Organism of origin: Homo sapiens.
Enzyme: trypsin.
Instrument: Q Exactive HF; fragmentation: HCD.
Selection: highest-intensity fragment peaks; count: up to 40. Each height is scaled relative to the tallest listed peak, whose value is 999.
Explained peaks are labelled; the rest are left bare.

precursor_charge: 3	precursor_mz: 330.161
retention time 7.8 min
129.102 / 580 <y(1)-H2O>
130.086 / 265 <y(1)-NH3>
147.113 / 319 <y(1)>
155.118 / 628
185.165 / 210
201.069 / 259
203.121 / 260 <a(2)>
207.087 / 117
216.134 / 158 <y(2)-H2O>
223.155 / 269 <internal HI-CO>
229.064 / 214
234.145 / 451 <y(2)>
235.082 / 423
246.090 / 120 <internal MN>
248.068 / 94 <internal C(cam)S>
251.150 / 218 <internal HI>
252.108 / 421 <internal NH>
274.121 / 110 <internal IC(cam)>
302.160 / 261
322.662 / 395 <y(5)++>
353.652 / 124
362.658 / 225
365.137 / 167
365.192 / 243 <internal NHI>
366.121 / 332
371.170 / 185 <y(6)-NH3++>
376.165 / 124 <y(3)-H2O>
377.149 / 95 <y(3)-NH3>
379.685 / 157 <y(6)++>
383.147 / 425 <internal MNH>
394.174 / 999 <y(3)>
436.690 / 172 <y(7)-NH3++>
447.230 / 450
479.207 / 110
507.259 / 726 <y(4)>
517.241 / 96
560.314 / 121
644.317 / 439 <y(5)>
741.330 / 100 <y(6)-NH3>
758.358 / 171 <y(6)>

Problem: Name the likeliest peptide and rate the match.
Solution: VMNHIC(cam)SK, probability 99%

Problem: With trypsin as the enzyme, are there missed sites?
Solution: No.

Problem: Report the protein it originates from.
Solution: Afamin (AFM, P43652), residues 284 to 291.

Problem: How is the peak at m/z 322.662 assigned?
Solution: The ion y(5)++ accounts for m/z 322.662: the last 5 residues (HICSK), charge 2+.